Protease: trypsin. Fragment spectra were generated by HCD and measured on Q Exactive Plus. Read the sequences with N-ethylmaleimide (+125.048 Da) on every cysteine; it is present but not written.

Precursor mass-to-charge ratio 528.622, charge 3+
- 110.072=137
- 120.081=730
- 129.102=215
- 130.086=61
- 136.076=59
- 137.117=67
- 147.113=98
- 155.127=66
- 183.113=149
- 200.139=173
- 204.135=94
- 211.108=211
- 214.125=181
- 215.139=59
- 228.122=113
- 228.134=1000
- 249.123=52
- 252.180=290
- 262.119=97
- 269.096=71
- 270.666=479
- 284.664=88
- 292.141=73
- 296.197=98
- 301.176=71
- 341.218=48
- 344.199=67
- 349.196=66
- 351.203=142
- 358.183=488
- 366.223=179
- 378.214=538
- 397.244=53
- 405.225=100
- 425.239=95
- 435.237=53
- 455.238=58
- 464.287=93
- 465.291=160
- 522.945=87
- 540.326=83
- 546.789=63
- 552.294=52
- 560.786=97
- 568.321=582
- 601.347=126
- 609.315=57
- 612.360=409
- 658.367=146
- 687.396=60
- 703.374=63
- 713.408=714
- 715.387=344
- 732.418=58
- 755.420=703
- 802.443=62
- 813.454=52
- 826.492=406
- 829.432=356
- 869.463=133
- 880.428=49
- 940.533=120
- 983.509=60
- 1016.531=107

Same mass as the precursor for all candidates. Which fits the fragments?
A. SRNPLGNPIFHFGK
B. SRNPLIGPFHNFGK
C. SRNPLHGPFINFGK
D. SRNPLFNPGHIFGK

SRNPLFNPGHIFGK, labeled D.

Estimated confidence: 99%
Fragment assignments: 147.113 -> y1, 204.135 -> y2, 351.203 -> y3, 464.287 -> y4, 601.347 -> y5, 301.176 -> y5^2, 658.367 -> y6, 755.420 -> y7, 378.214 -> y7^2, 869.463 -> y8, 435.237 -> y8^2, 1016.531 -> y9, 358.183 -> b3, 455.238 -> b4, 228.122 -> b4^2, 568.321 -> b5, 284.664 -> b5^2, 715.387 -> b6, 829.432 -> b7, 983.509 -> b9, 560.786 -> b10^2, 129.102 -> y1-18, 130.086 -> y1-17, 349.196 -> b6-18^2, 540.326 -> a5, 687.396 -> a6, 522.945 -> p-17^3, 262.119 -> int. FN, 292.141 -> int. PGH, 405.225 -> int. PGHI, 552.294 -> int. PGHIF, 609.315 -> int. PGHIFG, 110.072 -> H immonium, 120.081 -> F immonium